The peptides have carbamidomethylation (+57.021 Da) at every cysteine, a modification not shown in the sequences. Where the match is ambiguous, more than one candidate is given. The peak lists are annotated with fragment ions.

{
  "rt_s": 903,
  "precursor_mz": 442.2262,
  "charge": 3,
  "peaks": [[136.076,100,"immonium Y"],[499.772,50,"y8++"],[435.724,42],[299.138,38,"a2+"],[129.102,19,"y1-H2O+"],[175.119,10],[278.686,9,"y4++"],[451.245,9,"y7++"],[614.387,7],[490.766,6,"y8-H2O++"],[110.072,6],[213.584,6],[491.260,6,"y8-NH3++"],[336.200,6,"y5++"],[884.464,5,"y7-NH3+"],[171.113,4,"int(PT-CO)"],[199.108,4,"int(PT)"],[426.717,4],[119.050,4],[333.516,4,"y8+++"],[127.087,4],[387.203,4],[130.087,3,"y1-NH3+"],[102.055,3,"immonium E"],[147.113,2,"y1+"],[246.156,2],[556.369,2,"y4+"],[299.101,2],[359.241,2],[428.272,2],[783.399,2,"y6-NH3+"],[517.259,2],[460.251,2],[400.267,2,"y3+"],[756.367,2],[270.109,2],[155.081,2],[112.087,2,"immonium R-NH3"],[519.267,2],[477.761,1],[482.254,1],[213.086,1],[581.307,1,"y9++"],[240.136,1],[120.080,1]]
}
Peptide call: YYPTEDRPRK
Estimated confidence: high, 99%
Molecular formula: C59H89N17O18
Theoretical neutral mass: 1323.6571 Da
Backbone bonds with an ion: 7 of 9
Protein's organism: Dreissena polymorpha

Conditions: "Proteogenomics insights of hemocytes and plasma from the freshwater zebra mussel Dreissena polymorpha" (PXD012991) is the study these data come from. Species of origin: Dreissena polymorpha. Proteins were proteolysed with trypsin. Note that the instrument was Q Exactive.